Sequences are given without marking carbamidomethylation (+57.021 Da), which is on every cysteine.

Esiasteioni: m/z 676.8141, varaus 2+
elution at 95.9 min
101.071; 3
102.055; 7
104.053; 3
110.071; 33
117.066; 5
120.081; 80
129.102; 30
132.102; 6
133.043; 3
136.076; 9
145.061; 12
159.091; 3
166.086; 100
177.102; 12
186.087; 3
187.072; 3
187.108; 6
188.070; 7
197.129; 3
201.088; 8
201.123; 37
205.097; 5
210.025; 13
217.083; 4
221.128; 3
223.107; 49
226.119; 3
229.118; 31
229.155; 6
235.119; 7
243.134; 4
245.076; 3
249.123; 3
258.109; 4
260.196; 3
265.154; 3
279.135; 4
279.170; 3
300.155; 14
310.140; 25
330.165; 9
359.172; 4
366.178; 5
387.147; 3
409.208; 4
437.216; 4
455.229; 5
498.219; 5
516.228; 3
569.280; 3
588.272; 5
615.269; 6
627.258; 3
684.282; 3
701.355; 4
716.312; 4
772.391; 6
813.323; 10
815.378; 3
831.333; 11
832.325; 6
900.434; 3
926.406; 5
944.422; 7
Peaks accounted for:
166.086 → y1+
223.107 → y2+
310.140 → y3+
409.208 → y4+
229.118 → b2+
300.155 → b3+
831.333 → b8+
944.422 → b9+
205.097 → y2-H2O+
684.282 → b7-H2O+
813.323 → b8-H2O+
926.406 → b9-H2O+
201.123 → a2+
117.066 → internal SG-CO
145.061 → internal SG
187.072 → internal EG
187.108 → internal VS
201.088 → internal AE
217.083 → internal ES
243.134 → internal EL
258.109 → internal AEG
330.165 → internal SEL
387.147 → internal AEGE
102.055 → imm E
120.081 → imm F
Likeliest peptide: DLAEGESELVSGF (prob. 99%)
Mods: none; Formula: C58H89N13O24; Backbone bonds with an ion: 7 of 12; Protein: NADH-ubiquinone oxidoreductase chain 1 (MT-ND1, P03886); Residues: 199-211; Stretches of unproven order: D1-L2, E4-E8

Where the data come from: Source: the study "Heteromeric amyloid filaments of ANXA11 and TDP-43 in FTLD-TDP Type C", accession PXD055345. The biological source of the sample is Homo sapiens. The proteins were cleaved with chymotrypsin. Acquisition details: instrument Q Exactive Plus, fragmentation HCD.